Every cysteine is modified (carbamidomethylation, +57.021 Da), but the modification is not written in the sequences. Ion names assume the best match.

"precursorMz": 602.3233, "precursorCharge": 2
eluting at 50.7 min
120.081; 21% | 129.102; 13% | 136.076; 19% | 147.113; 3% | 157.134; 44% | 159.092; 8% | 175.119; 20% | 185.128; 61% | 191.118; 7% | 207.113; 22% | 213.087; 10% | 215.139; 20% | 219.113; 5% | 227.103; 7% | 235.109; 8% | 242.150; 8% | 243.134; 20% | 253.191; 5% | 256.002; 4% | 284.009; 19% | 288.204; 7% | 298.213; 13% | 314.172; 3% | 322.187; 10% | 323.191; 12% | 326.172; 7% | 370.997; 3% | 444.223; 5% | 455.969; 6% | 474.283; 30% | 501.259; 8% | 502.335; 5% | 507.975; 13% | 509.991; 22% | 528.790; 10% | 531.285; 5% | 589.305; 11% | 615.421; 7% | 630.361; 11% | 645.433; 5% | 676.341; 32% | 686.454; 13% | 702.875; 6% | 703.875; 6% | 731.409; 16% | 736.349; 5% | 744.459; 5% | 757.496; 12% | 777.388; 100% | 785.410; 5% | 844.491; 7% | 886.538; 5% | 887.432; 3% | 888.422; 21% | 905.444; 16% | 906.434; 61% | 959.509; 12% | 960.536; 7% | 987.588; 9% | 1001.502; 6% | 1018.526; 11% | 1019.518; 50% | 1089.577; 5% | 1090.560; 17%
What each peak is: 175.119 y1; 288.204 y2; 474.283 y3; 589.305 y4; 676.341 y5; 777.388 y6; 906.434 y7; 1019.518 y8; 1090.560 y9; 185.128 b2; 298.213 b3; 888.422 y7-H2O; 1001.502 y8-H2O; 501.259 y8-H2O 2+; 157.134 a2; 215.139 int LQ[Deamidated]-CO; 243.134 int LQ[Deamidated]; 314.172 int ALQ[Deamidated]; 159.092 imm W
Peptide: LALQ[Deamidated]TSDWIR
Posterior probability: 0.99
PTMs: deamidation on Q4; Formula: C54H86N14O17; Matched intensity: 56%; Organism: Homo sapiens; Neutral mass: 1202.632 Da

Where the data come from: The biological source of the sample is Homo sapiens. The proteins underwent trypsin digestion. Fragment ions were generated by HCD.